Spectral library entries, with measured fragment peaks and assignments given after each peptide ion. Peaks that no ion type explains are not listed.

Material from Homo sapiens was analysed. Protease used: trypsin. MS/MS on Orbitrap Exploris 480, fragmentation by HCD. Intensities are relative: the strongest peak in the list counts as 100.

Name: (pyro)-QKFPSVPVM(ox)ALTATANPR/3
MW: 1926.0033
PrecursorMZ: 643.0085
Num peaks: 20
120.081 100 imm(F)
175.119 25 y1
240.135 11 b2
255.146 10 y2-NH3
344.164 26 internal-PVM(ox)
369.191 9 b3-H2O
387.203 12 b3
415.202 11 internal-PVM(ox)A
457.252 14 y4
507.261 6 b9 2+
558.298 21 y5
629.338 32 y6
670.358 44 b6
712.373 8 y7-H2O
730.385 68 y7
843.476 8 y8
866.478 11 b8
914.507 10 y9
1013.513 8 b9
1084.556 13 b10
Confidence in the match: 99%

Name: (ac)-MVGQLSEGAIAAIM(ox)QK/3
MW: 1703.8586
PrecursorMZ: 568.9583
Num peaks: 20
129.103 38 y1-H2O
146.064 43 a1
147.113 22 y1
186.088 49 internal-GQ
273.127 40 b2
275.172 23 y2
285.156 47 internal-VGQ
299.171 21 internal-GQL
358.209 34 y3-CH4SO
422.206 47 y3
471.292 18 y4-CH4SO
535.291 45 y4
542.334 23 y5-CH4SO
571.291 29 b5
606.329 62 y5
613.368 48 y6-CH4SO
677.366 100 y6
790.454 16 y7
797.489 18 y8-CH4SO
918.510 24 y9
Confidence in the match: 99%

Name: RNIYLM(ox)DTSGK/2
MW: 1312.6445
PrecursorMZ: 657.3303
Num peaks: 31
129.102 26 y1-H2O
130.086 9 y1-NH3
147.113 14 y1
186.124 9 y2-H2O
204.134 30 y2
271.151 2 b2
273.155 3 y3-H2O
291.166 19 y3
356.240 6 a3
374.200 1 y4-H2O
384.235 3 b3
392.214 16 y4
404.213 2 b6 2+
507.240 4 y5
519.301 3 a4
546.758 3 b9-H2O 2+
547.299 9 b4
625.330 100 parent-CH4SO 2+
660.383 16 b5
743.420 7 b6-CH4SO
807.417 4 b6
858.446 24 b7-CH4SO
866.427 2 y8-CH4SO
922.443 11 b7
959.491 4 b8-CH4SO
995.500 2 a8
1023.489 4 b8
1046.528 5 b9-CH4SO
1103.551 7 b10-CH4SO
1110.522 3 b9
1167.549 4 b10
Confidence in the match: 99%